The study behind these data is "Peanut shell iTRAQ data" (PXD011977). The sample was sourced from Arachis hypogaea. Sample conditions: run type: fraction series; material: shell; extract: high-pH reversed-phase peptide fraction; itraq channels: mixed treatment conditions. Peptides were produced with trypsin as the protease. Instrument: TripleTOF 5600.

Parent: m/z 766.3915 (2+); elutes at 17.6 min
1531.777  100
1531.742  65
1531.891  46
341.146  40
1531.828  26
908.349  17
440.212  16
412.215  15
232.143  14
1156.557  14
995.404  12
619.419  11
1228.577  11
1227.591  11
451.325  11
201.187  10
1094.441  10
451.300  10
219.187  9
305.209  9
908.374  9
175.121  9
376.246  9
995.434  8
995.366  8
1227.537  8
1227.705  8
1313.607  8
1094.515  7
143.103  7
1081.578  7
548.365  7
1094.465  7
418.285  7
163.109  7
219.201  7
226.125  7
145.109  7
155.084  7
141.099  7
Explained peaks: y1 +R (175.121), y10 (1156.557), b1 +[iTRAQ8plex]-A (376.246), p (1531.777)
Sequence: [iTRAQ8plex]-AGEFFQSAQSR
Probability: 60%